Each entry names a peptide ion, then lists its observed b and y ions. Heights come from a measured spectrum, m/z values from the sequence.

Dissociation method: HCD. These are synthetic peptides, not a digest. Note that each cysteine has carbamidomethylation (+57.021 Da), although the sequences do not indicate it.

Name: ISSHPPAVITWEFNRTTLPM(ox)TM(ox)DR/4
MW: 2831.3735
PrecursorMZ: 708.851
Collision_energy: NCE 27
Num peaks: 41
175.119 99 y1
201.123 47 b2
391.662 999 y6(2+)
395.216 84 b8(2+)
425.214 143 b4
437.181 26 y3
448.204 42 y7(2+)
451.758 71 b9(2+)
502.282 247 b10(2+)
522.267 35 b5
538.229 88 y4
579.302 15 b15(3+)
595.322 56 b11(2+)
610.615 57 y14(3+)
627.302 28 y10(2+)
644.298 19 y15(3+)
659.843 69 b12(2+)
684.324 175 y11(2+)
685.264 68 y5
690.357 209 b7
757.858 822 y12(2+)
782.317 713 y6
789.425 971 b8
803.396 40 y20(3+)
822.379 819 y13(2+)
868.449 40 b15(2+)
878.093 15 y22(3+)
895.401 49 y7
902.509 490 b9
907.104 16 y23(3+)
915.419 718 y14(2+)
918.973 37 b16(2+)
965.943 550 y15(2+)
969.497 305 b17(2+)
1003.557 208 b10
1022.485 75 y16(2+)
1026.039 298 b18(2+)
1156.064 23 y19(2+)
1189.636 49 b11
1204.590 16 y20(2+)
1318.679 24 b12

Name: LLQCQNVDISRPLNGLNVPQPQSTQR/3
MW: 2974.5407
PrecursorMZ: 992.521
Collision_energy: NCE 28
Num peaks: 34
175.119 37 y1
227.175 110 b2
355.234 123 b3
358.688 35 y6(2+)
471.244 182 y8(2+)
491.257 37 y4
515.265 54 b4
520.778 32 y9(2+)
643.323 44 b5
716.369 320 y6
757.366 34 b6
824.942 42 y15(2+)
826.433 31 b14(2+)
844.427 41 y7
854.944 33 b15(2+)
856.435 72 b7
902.992 72 y16(2+)
941.480 999 y8
946.508 214 y17(2+)
968.507 46 b17(2+)
971.461 39 b8
1003.051 153 y18(2+)
1018.041 86 b18(2+)
1040.548 96 y9
1060.564 350 y19(2+)
1110.098 155 y20(2+)
1154.591 93 y10
1167.120 299 y21(2+)
1231.149 189 y22(2+)
1311.164 358 y23(2+)
1324.697 39 y12
1327.679 42 b11
1375.194 80 y24(2+)
1438.740 30 y13

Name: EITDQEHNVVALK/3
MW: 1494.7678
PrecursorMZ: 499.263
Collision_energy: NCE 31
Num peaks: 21
147.113 402 y1
215.655 5 y4(2+)
243.134 65 b2
260.197 233 y2
265.189 3 y5(2+)
331.234 284 y3
390.740 142 y7(2+)
430.302 187 y4
455.261 78 y8(2+)
519.291 168 y9(2+)
529.371 65 y5
533.744 3 b9(2+)
576.804 725 y10(2+)
627.328 999 y11(2+)
643.414 161 y6
683.870 17 y12(2+)
780.473 160 y7
909.515 86 y8
1037.574 17 y9
1066.480 4 b9
1152.601 4 y10

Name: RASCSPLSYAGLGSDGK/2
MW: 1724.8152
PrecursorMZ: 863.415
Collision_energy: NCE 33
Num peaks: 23
147.113 264 y1
204.134 999 y2
319.161 411 y3
406.193 268 y4
463.215 745 y5
475.208 58 b4
562.240 259 b5
576.299 239 y6
633.320 413 y7
704.357 273 y8
772.377 248 b7
859.409 356 b8
867.421 111 y9
954.453 124 y10
1022.472 289 b9
1093.510 349 b10
1150.531 577 b11
1164.589 58 y12
1263.615 198 b12
1320.636 144 b13
1407.669 106 b14
1522.695 419 b15
1579.717 101 b16

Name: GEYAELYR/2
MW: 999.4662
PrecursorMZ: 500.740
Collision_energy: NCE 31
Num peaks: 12
175.119 160 y1
187.071 360 b2
326.177 8 y5(2+)
338.182 166 y2
350.135 140 b3
407.708 41 y6(2+)
421.172 19 b4
451.266 346 y3
550.214 5 b5
580.309 733 y4
651.346 999 y5
814.409 763 y6

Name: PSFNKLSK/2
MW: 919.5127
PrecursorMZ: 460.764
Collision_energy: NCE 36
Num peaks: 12
147.113 999 y1
185.092 395 b2
234.145 643 y2
332.160 448 b3
347.229 342 y3
412.237 72 y7(2+)
446.203 83 b4
574.298 120 b5
589.367 293 y5
736.435 247 y6
774.414 107 b7
823.467 691 y7

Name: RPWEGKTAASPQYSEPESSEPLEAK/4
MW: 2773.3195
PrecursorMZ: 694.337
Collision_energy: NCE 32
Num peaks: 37
147.113 88 y1
218.150 185 y2
254.161 63 b2
279.168 66 y5(2+)
347.193 94 y3
394.540 20 b11(3+)
428.227 26 b7(2+)
437.226 28 b12(3+)
440.240 49 b3
460.277 34 y4
463.746 18 b8(2+)
499.264 52 b9(2+)
520.592 26 b14(3+)
542.780 330 b10(2+)
543.769 999 y10(2+)
557.329 721 y5
569.283 95 b4
591.307 89 b11(2+)
626.305 75 b5
655.336 689 b12(2+)
686.372 112 y6
736.868 189 b13(2+)
754.399 75 b6
773.404 219 y7
780.384 129 b14(2+)
844.905 404 b15(2+)
845.894 103 y15(2+)
860.436 573 y8
893.431 32 b16(2+)
926.484 30 b8
957.953 44 b17(2+)
989.479 216 y9
997.521 70 b9
1084.553 147 b10
1086.531 642 y10
1215.574 29 y11
1302.606 36 y12

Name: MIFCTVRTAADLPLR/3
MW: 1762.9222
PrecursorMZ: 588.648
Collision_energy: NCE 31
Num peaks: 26
175.119 27 y1
193.132 2 y3(2+)
245.132 109 b2
288.203 2 y2
385.256 34 y3
392.200 10 b3
454.728 4 b7(2+)
498.340 220 y4
505.252 5 b8(2+)
506.799 17 y9(2+)
552.231 1 b4
556.333 25 y10(2+)
576.289 1 b10(2+)
606.857 116 y11(2+)
613.367 22 y5
633.802 1 b11(2+)
684.404 29 y6
686.872 225 y12(2+)
755.441 9 y7
760.406 999 y13(2+)
816.948 162 y14(2+)
856.489 16 y8
908.448 2 b7
1009.496 2 b8
1080.533 2 b9
1266.597 3 b11

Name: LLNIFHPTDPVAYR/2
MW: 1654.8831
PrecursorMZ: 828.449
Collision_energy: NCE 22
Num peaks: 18
175.119 91 y1
341.218 176 b3
409.219 42 y3
454.302 119 b4
528.267 162 y9(2+)
601.371 124 b5
601.801 58 y10(2+)
605.341 798 y5
658.343 80 y11(2+)
715.365 197 y12(2+)
720.367 34 y6
738.430 678 b6
771.907 53 y13(2+)
918.468 999 y8
1051.557 604 b9
1055.527 356 y9
1202.595 241 y10
1481.779 31 b13

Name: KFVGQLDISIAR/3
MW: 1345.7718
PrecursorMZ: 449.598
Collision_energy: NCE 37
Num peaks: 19
175.119 289 y1
180.124 6 y3(2+)
216.634 3 b4(2+)
223.640 4 y4(2+)
246.156 208 y2
276.171 54 b2
280.663 7 b5(2+)
359.240 210 y3
375.239 137 b3
432.261 62 b4
446.272 999 y4
559.356 430 y5
560.319 179 b5
673.403 41 b6
674.383 265 y6
787.467 37 y7
788.430 152 b7
901.514 5 b8
972.547 3 y9